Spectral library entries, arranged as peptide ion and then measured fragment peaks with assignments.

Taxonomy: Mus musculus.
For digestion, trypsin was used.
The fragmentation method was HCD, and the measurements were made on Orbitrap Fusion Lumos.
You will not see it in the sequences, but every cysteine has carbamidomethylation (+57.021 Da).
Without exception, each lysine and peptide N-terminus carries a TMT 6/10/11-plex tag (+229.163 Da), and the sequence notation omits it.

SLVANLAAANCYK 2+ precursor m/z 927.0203
m/z 1698.915 intensité 16
m/z 1695.908 intensité 17
m/z 1681.889 intensité 6
m/z 1678.880 intensité 5
m/z 1624.864 intensité 7
m/z 1537.837 intensité 4
m/z 1424.756 intensité 14
m/z 1332.704 intensité 16
m/z 1331.700 intensité 10
m/z 1330.700 intensité 6
m/z 1325.688 intensité 34
m/z 1324.684 intensité 16 "y10"
m/z 1315.705 intensité 5
m/z 1308.666 intensité 6
m/z 1265.617 intensité 6
m/z 1254.649 intensité 19
m/z 1253.648 intensité 8 "y9"
m/z 1155.672 intensité 6 "b10 isotope"
m/z 1154.672 intensité 4 "b10"
m/z 1140.608 intensité 16
m/z 1139.603 intensité 8 "y8"
m/z 1041.630 intensité 12
m/z 1040.627 intensité 7 "b9"
m/z 1027.525 intensité 38 "y7 isotope"
m/z 1026.522 intensité 30 "y7"
m/z 969.591 intensité 21 "b8"
m/z 956.488 intensité 32 "y6 isotope"
m/z 955.485 intensité 27 "y6"
m/z 919.008 intensité 15
m/z 898.555 intensité 31 "b7"
m/z 885.451 intensité 30 "y5 isotope"
m/z 884.448 intensité 28 "y5"
m/z 827.517 intensité 35 "b6"
m/z 813.412 intensité 27 "y4"
m/z 800.527 intensité 10 "a6 isotope"
m/z 799.523 intensité 10 "a6"
m/z 796.385 intensité 4 "y4-NH3"
m/z 714.434 intensité 71 "b5"
m/z 699.369 intensité 24 "y3"
m/z 686.440 intensité 11 "a5"
m/z 600.391 intensité 44 "b4"
m/z 572.396 intensité 4 "a4"
m/z 539.339 intensité 24 "y2"
m/z 529.354 intensité 80 "b3"
m/z 523.004 intensité 8
m/z 522.670 intensité 22
m/z 522.336 intensité 19
m/z 501.359 intensité 22 "a3"
m/z 430.286 intensité 98 "b2"
m/z 412.276 intensité 9 "b2-H2O"
m/z 402.291 intensité 35 "a2"
m/z 376.275 intensité 41 "y1"
m/z 370.208 intensité 4 "internal ANLA"
m/z 317.202 intensité 75 "b1"
m/z 313.244 intensité 4
m/z 299.171 intensité 5 "internal ANL"
m/z 289.207 intensité 17 "a1"
m/z 230.170 intensité 100 "intact tag"
m/z 188.159 intensité 6
m/z 186.153 intensité 8
m/z 178.202 intensité 60
m/z 173.149 intensité 7
m/z 143.118 intensité 8
m/z 120.081 intensité 4
Reliability: very strong, 99%

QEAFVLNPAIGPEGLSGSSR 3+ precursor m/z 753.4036
m/z 1352.645 intensité 3
m/z 1347.756 intensité 2
m/z 1341.677 intensité 5 "y14"
m/z 1227.633 intensité 31 "y13"
m/z 1199.663 intensité 3 "b9"
m/z 1130.582 intensité 10 "y12"
m/z 1059.543 intensité 44 "y11"
m/z 1041.534 intensité 3 "y11-H2O"
m/z 1031.572 intensité 62 "b7"
m/z 1003.577 intensité 6 "a7"
m/z 986.551 intensité 5
m/z 946.459 intensité 94 "y10"
m/z 929.432 intensité 6 "y10-NH3"
m/z 928.448 intensité 6 "y10-H2O"
m/z 917.529 intensité 45 "b6"
m/z 916.525 intensité 3
m/z 889.539 intensité 2 "a6"
m/z 889.437 intensité 46 "y9"
m/z 872.411 intensité 3 "y9-NH3"
m/z 871.427 intensité 3 "y9-H2O"
m/z 804.445 intensité 97 "b5"
m/z 803.448 intensité 3
m/z 792.384 intensité 8 "y8"
m/z 776.451 intensité 10 "a5"
m/z 774.374 intensité 3 "y8-H2O"
m/z 705.377 intensité 100 "b4"
m/z 677.382 intensité 11 "a4"
m/z 663.342 intensité 30 "y7"
m/z 638.371 intensité 3
m/z 606.321 intensité 4 "y6"
m/z 591.822 intensité 7
m/z 564.816 intensité 5
m/z 558.308 intensité 37 "b3"
m/z 530.314 intensité 3 "a3"
m/z 523.344 intensité 7
m/z 493.237 intensité 11 "y5"
m/z 487.271 intensité 15 "b2"
m/z 476.210 intensité 3 "y5-NH3"
m/z 475.344 intensité 5
m/z 459.271 intensité 3
m/z 445.222 intensité 4 "y9 2+"
m/z 426.235 intensité 3
m/z 406.204 intensité 5 "y4"
m/z 402.726 intensité 5
m/z 376.276 intensité 6
m/z 369.213 intensité 2
m/z 358.229 intensité 7 "b1"
m/z 284.124 intensité 7 "internal GPE"
m/z 283.140 intensité 3 "internal NPA"
m/z 266.113 intensité 3 "internal GPE-H2O"
m/z 249.087 intensité 3
m/z 230.170 intensité 9 "intact tag"
m/z 228.134 intensité 7 "internal LN"
m/z 227.102 intensité 4 "internal PE"
m/z 212.103 intensité 5 "internal NP"
m/z 199.107 intensité 3 "internal PE-CO"
m/z 195.076 intensité 3
m/z 178.206 intensité 3
m/z 178.200 intensité 6
m/z 175.119 intensité 5 "y1"
m/z 169.097 intensité 11 "internal PA"
m/z 155.081 intensité 3 "internal GP"
m/z 141.102 intensité 8 "internal PA-CO"
m/z 120.081 intensité 7 "immonium F"
Reliability: very strong, 99%